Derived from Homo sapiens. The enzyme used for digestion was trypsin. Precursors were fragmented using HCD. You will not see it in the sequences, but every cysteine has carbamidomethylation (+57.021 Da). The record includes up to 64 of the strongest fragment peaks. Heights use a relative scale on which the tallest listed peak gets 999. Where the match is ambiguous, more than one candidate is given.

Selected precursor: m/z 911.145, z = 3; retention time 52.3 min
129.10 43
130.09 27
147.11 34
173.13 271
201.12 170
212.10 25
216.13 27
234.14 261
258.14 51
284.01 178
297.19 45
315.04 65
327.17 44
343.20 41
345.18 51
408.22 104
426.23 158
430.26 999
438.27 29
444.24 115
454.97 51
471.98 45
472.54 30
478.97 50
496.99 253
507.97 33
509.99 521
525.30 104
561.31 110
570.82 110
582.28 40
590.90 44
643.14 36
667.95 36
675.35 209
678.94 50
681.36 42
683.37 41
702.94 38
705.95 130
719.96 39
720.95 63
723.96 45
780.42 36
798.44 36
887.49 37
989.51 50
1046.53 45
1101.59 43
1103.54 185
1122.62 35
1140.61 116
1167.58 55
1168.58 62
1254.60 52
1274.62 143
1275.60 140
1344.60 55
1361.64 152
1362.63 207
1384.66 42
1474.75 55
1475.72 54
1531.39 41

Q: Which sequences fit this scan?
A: TVGSVVSSVALTGVLSGNGGTNVNMPVSK
Probability: 0.99

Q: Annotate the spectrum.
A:
| m/z | ion |
|---|---|
| 129.10 | y(1)-H2O |
| 130.09 | y(1)-NH3 |
| 147.11 | y(1) |
| 173.13 | a(2) |
| 201.12 | b(2) |
| 216.13 | y(2)-H2O |
| 234.14 | y(2) |
| 258.14 | b(3) |
| 327.17 | b(4)-H2O |
| 343.20 | VGSV internal |
| 345.18 | b(4) |
| 426.23 | b(5)-H2O |
| 430.26 | y(4) |
| 444.24 | b(5) |
| 525.30 | b(6)-H2O |
| 561.31 | y(5) |
| 675.35 | y(6) |
| 798.44 | b(9)-H2O |
| 887.49 | b(10) |
| 989.51 | y(9) |
| 1046.53 | y(10) |
| 1103.54 | y(11) |
| 1140.61 | b(13)-H2O |
| 1274.62 | y(13) |
| 1344.60 | y(14)-NH3 |
| 1361.64 | y(14) |

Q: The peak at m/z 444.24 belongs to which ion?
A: The ion b(5) gives the peak at m/z 444.24; it corresponds to the first 5 residues (TVGSV), charge 1+.

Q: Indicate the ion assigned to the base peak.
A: The peak at m/z 430.26 is y(4): the last 4 residues (PVSK), charge 1+.

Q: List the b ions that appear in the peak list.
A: b2, b3, b4, b5 and b10.

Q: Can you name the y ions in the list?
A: y1, y2, y4, y5, y6, y9, y10, y11, y13 and y14.